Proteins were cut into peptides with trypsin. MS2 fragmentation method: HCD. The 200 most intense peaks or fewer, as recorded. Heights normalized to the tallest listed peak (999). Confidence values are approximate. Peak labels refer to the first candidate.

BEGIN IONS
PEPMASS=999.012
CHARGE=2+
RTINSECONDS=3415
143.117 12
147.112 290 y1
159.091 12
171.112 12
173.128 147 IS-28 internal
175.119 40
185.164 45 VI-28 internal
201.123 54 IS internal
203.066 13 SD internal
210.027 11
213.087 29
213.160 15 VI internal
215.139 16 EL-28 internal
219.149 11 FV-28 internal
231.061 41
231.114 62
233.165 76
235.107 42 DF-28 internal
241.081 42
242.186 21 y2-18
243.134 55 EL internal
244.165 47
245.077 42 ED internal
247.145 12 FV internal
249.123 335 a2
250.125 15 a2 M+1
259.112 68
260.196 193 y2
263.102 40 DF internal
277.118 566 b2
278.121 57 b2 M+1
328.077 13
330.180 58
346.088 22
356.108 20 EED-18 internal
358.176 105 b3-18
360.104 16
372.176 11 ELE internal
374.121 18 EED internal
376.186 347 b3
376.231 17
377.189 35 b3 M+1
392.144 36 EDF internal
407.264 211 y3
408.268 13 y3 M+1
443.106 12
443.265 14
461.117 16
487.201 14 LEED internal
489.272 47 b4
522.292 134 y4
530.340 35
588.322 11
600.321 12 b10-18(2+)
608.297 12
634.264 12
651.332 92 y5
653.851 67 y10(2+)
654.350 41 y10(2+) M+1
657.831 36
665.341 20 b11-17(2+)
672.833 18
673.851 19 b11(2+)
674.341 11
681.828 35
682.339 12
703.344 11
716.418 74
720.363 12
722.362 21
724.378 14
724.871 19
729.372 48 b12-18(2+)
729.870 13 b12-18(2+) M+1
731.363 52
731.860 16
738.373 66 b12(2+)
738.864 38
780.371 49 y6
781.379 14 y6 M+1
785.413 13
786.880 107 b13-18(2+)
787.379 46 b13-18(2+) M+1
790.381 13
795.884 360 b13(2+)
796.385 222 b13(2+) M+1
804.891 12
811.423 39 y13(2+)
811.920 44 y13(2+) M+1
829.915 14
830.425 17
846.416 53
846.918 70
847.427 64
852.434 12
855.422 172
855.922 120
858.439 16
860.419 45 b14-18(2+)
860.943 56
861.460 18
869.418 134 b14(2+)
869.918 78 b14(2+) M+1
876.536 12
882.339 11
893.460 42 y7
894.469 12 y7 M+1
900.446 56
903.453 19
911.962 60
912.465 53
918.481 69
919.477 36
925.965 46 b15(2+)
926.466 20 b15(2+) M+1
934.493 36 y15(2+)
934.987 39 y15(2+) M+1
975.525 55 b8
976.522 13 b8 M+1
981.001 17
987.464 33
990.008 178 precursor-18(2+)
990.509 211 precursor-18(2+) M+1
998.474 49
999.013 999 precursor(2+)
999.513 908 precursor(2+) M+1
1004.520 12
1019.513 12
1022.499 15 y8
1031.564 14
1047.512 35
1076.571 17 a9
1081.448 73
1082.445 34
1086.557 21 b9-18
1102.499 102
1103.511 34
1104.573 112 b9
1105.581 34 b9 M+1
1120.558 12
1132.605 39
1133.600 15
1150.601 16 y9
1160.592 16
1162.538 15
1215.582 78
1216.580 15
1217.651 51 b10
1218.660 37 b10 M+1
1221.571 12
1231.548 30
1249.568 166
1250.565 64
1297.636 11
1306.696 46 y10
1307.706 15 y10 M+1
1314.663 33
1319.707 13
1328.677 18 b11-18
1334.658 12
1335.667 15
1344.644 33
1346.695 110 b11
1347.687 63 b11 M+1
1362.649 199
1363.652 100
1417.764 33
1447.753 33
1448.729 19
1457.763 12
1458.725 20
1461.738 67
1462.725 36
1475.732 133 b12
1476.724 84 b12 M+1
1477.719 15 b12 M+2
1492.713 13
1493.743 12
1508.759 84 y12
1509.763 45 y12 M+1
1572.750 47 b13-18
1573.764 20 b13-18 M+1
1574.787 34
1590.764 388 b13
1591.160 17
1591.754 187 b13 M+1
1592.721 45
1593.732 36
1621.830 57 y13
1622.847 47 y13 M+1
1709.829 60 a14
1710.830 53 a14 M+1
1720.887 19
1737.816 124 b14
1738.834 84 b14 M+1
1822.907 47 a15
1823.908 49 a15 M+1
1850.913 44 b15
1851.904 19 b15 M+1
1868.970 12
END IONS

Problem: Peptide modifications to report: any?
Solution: No modification to report.

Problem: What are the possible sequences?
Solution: EFVISDRKELEEDFIK (prob. 99%)